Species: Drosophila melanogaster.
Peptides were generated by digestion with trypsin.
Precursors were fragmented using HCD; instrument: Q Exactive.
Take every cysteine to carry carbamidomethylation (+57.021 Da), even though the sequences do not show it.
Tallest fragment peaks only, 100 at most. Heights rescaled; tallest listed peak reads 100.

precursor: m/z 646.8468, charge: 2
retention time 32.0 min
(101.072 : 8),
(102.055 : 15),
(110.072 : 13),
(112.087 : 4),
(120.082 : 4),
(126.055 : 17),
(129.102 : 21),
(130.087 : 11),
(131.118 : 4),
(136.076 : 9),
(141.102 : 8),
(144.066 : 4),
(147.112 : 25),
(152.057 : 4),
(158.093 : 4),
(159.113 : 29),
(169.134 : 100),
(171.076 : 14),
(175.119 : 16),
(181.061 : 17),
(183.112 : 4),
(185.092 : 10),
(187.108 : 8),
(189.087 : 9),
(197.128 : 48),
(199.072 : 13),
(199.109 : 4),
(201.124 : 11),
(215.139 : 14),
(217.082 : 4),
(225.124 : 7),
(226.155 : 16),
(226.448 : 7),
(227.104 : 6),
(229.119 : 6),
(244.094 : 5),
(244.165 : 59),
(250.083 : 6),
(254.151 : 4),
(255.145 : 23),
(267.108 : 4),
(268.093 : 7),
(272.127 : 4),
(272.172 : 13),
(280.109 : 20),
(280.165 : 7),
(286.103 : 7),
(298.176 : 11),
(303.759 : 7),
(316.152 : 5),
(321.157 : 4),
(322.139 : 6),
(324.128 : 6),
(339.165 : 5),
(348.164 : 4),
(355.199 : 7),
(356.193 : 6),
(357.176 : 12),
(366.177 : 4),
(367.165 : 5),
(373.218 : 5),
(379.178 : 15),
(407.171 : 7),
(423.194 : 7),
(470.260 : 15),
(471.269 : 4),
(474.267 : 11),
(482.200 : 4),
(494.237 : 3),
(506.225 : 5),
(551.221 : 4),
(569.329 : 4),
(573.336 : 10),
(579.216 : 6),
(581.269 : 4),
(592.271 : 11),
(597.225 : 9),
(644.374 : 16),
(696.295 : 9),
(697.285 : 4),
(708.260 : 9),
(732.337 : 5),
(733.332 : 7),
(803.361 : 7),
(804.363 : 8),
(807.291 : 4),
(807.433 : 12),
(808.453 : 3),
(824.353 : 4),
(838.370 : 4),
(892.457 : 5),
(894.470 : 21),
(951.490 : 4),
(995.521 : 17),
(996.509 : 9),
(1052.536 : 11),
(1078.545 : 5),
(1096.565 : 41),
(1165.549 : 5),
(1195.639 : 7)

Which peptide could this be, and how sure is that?
PVTTSYAVTTPR
Confidence: 99%

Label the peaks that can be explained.
y_1 = 175.12, y_2 = 272.17, y_3 = 373.22, y_4 = 474.27, y_5 = 573.34, y_6 = 644.37, y_7 = 807.43, y_8 = 894.47, y_9 = 995.52, y_10 = 1096.57, y_11 = 1195.64, b_2 = 197.13, b_3 = 298.18, y_1-NH3 = 158.09, y_2-NH3 = 255.15, y_3-NH3 = 356.19, y_10-H2O = 1078.55, b_3-H2O = 280.17, a_2 = 169.13, internal SYA = 322.14, Imm-R-NH3 = 112.09, Imm-Y = 136.08